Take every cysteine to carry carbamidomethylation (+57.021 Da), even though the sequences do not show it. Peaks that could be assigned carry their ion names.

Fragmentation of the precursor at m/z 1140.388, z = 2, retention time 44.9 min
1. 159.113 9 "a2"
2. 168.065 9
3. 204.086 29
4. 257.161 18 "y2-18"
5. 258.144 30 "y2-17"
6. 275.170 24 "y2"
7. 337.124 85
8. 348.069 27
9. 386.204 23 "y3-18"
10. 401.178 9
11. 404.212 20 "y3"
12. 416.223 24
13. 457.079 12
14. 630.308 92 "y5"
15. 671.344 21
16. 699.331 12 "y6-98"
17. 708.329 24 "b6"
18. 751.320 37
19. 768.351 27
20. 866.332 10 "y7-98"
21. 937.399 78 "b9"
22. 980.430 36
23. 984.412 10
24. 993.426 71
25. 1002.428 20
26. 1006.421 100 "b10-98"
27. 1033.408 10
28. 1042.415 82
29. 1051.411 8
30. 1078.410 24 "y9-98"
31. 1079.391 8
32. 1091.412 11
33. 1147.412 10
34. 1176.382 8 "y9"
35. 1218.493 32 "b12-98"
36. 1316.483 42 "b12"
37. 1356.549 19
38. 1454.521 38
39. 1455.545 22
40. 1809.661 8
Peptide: SVYSDRGGDS[Phospho]PDS[Phospho]S[Phospho]PEEQK (90%)
Modifications: phosphorylation on S10, phosphorylation on S13 and phosphorylation on S14
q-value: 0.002

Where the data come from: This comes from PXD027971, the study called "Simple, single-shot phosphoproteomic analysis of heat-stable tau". The study's record names Macaca mulatta and Rattus norvegicus. The sample: material: dorsolateral prefrontal cortex; time: 15.5 years of age; age group: young; extract: heat-stable fraction, TiO2 phosphopeptide enrichment. Enzyme used for proteolysis: trypsin. The peptides were measured on Q Exactive.